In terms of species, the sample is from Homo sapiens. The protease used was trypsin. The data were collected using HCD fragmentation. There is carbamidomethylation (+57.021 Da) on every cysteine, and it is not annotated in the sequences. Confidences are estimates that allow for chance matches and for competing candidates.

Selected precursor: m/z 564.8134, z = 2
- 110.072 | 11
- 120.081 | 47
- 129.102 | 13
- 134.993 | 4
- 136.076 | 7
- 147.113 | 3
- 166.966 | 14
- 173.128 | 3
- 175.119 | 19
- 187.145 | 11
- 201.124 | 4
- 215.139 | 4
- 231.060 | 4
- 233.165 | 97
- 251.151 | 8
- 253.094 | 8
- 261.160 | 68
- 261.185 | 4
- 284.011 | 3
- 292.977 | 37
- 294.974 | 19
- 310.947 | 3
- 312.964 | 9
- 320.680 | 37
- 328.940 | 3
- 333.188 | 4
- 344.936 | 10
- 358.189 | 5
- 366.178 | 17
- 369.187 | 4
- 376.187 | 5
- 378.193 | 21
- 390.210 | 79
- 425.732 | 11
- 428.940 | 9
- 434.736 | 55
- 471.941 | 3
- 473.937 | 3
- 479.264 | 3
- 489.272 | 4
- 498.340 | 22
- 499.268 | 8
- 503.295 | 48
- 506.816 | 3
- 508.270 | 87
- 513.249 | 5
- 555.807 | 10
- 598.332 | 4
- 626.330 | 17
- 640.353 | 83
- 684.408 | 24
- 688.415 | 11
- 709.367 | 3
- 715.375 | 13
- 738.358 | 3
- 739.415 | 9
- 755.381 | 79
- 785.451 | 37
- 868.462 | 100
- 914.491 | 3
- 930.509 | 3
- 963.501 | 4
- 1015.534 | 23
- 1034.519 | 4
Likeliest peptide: IFLDHIGGTR
Probability correct: 99%
Error: +3.1 ppm
Share of listed intensity explained: 76%
Bond coverage: 8 of 9
Protein: Protein yippee-like 5 (YPEL5, P62699)
Residues: 4-13
Taxon: Homo sapiens
Order not shown by the fragments: G8-T9
Fragment matches:
  175.12 y1 +R
  333.19 y3 +GT
  390.21 y4 +G
  503.30 y5 +I
  640.35 y6 +H
  320.68 y6(2+)
  755.38 y7 +D
  378.19 y7(2+)
  868.46 y8 +L
  434.74 y8(2+)
  1015.53 y9 +F
  508.27 y9(2+)
  261.16 b2 +IF
  489.27 b4 +LD
  626.33 b5 +H
  739.42 b6 +I
  738.36 y7-17
  369.19 y7-18(2+)
  425.73 y8-18(2+)
  499.27 y9-18(2+)
  233.17 a2
  598.33 a5
  555.81 precursor-18(2+)
  251.15 int HI
  253.09 int DH
  366.18 int LDH
  376.19 int FLD
  479.26 int LDHI
  513.25 int FLDH
  110.07 immonium H
  120.08 immonium F